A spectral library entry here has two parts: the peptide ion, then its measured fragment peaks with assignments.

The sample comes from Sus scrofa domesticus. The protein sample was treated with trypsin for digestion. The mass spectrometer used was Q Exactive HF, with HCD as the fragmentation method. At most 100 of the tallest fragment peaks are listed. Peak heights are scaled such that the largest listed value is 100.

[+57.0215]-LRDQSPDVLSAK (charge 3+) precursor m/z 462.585
(869.408,4) b7
(816.444,1) y8
(729.414,10) y7
(711.408,1) y7-H2O
(660.335,1)
(657.331,8) b5
(640.312,2) b5-NH3
(639.321,2) b5-H2O
(632.362,8) y6
(629.338,6) a5
(614.346,2) y6-H2O
(612.312,2)
(608.316,1) y11²⁺
(570.302,11) b4
(553.272,1) b4-NH3
(542.303,3) a4
(525.274,1)
(517.333,6) y5
(487.224,1) int RDQS
(459.267,3)
(452.213,2)
(447.101,1)
(445.119,2)
(442.243,7) b3
(429.089,32)
(425.244,1)
(418.266,7) y4
(400.198,1)
(372.199,1)
(365.210,9) y7²⁺
(359.193,2)
(359.029,100)
(355.072,1)
(345.224,1)
(342.996,2)
(341.017,4)
(329.170,2) b5²⁺
(327.216,2) b2
(324.990,1)
(312.155,6) int PDV
(310.182,1) b2-NH3
(306.660,3)
(305.183,11) y3
(299.061,4)
(285.655,2) b4²⁺
(284.151,1)
(271.657,7)
(263.143,2)
(253.167,7)
(249.145,1)
(230.138,5)
(225.044,4)
(223.064,6)
(218.150,6) y2
(215.102,2)
(213.087,11)
(212.104,1)
(207.627,2)
(201.124,3) y2-NH3
(200.140,2) y2-H2O
(185.165,1)
(185.093,3)
(183.113,2)
(175.119,3)
(168.057,1)
(167.081,1)
(167.056,15)
(149.045,5)
(147.113,8) y1
(143.118,18) a1
(136.076,3)
(130.087,5) y1-NH3
(129.102,11) y1-H2O
(120.081,5)
(110.072,3)
(102.055,2)
(101.071,3) imm Q
(98.097,2)
Confidence: high, 90%

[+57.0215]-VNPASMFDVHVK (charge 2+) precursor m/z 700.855
(1255.572,2)
(1244.604,2) y11
(1227.580,1) y11-NH3
(1130.572,29) y10
(1129.451,2)
(1112.549,2) y10-H2O
(1033.516,5) y9
(984.461,8)
(962.477,11) y8
(956.461,1)
(885.392,12)
(875.444,4) y7
(867.383,2)
(858.391,2)
(857.401,3)
(844.439,2)
(816.369,2)
(788.343,1)
(748.336,3)
(744.404,7) y6
(730.336,2)
(720.334,1)
(717.297,3)
(649.266,6) int PASMFD
(648.788,1)
(631.258,2)
(630.272,1)
(603.263,2)
(597.341,3) y5
(565.788,7) y10²⁺
(556.782,2) y10-H2O²⁺
(534.237,1) int PASMF
(508.252,1) b5-H2O
(499.231,1) int FDVH
(482.309,9) y4
(451.230,1) int DVHV
(443.202,2)
(422.201,1) b4-NH3
(387.171,1) int PASM
(383.241,15) y3
(369.160,2)
(368.192,1) b3
(352.163,2) int DVH
(336.204,3) int VHV
(323.171,1)
(274.187,5)
(271.140,31) b2
(266.115,1)
(256.129,5) int PAS
(255.145,1)
(254.113,1) b2-NH3
(246.182,4) y2
(243.146,3) a2
(242.186,4)
(238.119,2) int PAS-H2O
(237.135,10) int VH
(226.119,20)
(219.080,1) int SM
(216.098,1)
(212.103,3) int NP
(209.140,3) int VH-CO
(198.124,3)
(197.092,4)
(187.145,2)
(184.108,49) int NP-CO
(183.150,1)
(181.098,1)
(175.119,3)
(169.098,6) int PA
(156.113,1)
(155.082,1)
(147.113,3) y1
(143.118,9)
(141.103,6) int PA-CO
(136.076,3)
(130.087,2) y1-NH3
(129.103,100) a1
(125.621,2)
(120.081,4) imm F
(110.072,7) imm H
(102.056,1)
(101.072,2)
Confidence: high, 85%

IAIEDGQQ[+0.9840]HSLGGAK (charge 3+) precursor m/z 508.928
(1227.564,10) y12
(1209.547,6) y12-H2O
(1100.505,4)
(1098.519,25) y11
(1094.490,3)
(1081.470,6)
(1080.492,4) b10
(1063.439,3)
(992.406,2)
(983.492,12) y10
(980.448,4)
(952.404,3)
(926.459,4)
(881.389,27)
(878.360,3)
(798.413,15) y8
(780.388,4)
(767.333,2)
(765.287,3)
(749.324,2)
(744.332,24)
(706.848,6) y14²⁺ M+1
(706.341,5) y14²⁺
(701.325,3)
(678.247,2)
(670.825,10) y13²⁺
(669.369,28) y7
(655.795,5)
(655.302,6)
(654.245,3)
(651.353,3) y7-H2O
(646.792,3)
(624.346,3)
(614.284,27) y12²⁺
(611.305,3)
(610.259,5)
(605.279,46) y12-H2O²⁺
(604.775,3)
(596.771,9)
(596.271,6)
(587.758,3)
(581.269,7)
(567.221,5)
(549.763,49) y11²⁺
(541.255,12) y11-NH3²⁺
(540.755,7) b10²⁺
(532.311,27) y6
(492.248,34) y10²⁺
(483.737,5) y10-NH3²⁺
(454.733,4) y9-H2O²⁺
(452.735,3)
(452.226,5)
(445.276,10) y5
(441.200,14)
(438.738,3)
(430.163,3)
(429.208,2)
(412.147,6)
(345.225,3)
(335.188,3) y7²⁺
(332.193,19) y4
(330.140,9)
(314.172,3) int AIE
(301.114,11) int DGQ
(298.214,2) b3
(284.088,3)
(275.172,8) y3
(253.190,3)
(243.134,14) int IE
(229.094,3)
(227.066,3)
(225.098,3) int HS
(218.150,7) y2
(216.099,18)
(215.139,27) int IE-CO
(215.104,8)
(201.124,3) y2-NH3
(199.071,3)
(190.084,3)
(187.108,84)
(186.089,4) int GQ
(185.129,64) b2
(175.119,9)
(173.129,5)
(173.056,2) int DG
(172.072,3)
(170.081,3)
(169.097,7)
(159.077,2)
(158.093,4) int GQ-CO
(157.134,100) a2
(147.113,22) y1
(142.086,11)
(136.076,7)
(130.087,17) y1-NH3
(129.103,27) y1-H2O
(129.066,7) int GA
(127.087,8)
(127.051,3)
(110.072,26) imm H
Confidence: high, 95%
Lower-ranked matches: IAIEDGQ[+0.9840]QHSLGGAK | very low, 5%